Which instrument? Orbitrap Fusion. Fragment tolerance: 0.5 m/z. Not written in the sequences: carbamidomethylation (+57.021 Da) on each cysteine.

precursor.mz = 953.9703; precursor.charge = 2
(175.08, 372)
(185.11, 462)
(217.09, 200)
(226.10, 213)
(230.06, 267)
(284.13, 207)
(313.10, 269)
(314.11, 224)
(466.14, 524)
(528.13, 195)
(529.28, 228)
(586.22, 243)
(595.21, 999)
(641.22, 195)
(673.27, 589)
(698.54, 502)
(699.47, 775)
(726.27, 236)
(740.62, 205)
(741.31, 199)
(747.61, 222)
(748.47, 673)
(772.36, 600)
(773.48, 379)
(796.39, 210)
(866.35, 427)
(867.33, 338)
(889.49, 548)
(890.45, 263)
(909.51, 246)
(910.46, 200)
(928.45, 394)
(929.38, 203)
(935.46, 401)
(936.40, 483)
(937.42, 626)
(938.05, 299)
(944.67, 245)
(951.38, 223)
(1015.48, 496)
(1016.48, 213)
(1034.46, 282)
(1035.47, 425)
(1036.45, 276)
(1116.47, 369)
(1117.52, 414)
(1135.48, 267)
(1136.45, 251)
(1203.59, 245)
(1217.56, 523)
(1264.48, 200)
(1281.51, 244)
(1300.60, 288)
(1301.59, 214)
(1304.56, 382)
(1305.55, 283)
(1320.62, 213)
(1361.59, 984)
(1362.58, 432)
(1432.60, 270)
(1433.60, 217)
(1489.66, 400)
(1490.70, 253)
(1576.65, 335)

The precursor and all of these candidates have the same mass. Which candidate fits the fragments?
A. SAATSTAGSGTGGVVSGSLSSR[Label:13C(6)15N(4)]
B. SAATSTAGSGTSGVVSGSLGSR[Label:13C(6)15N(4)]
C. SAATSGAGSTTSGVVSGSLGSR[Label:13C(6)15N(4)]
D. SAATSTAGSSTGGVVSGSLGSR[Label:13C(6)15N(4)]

C, peptide SAATSGAGSTTSGVVSGSLGSR[Label:13C(6)15N(4)]. Matched fragment ions of the b and y series: 7 for A, 14 for B, 18 for C and 12 for D.

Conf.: secure, 99%
Annotated peaks: y1 = 185.11, b3 = 230.06, b4-H2O = 313.10, b7-H2O = 528.13, y5 = 529.28, y6 = 586.22, y7 = 673.27, y8 = 772.36, y8 13C = 773.48, y10 = 928.45, y10 13C = 929.38, a12 = 951.38, y11 = 1015.48, y11 13C = 1016.48, y12 = 1116.47, b14 = 1135.48, y13 = 1217.56, y14 = 1304.56, y14 13C = 1305.55, y15 = 1361.59, y15 13C = 1362.58, y16 = 1432.60, y16 13C = 1433.60, y17 = 1489.66, y17 13C = 1490.70, y18 = 1576.65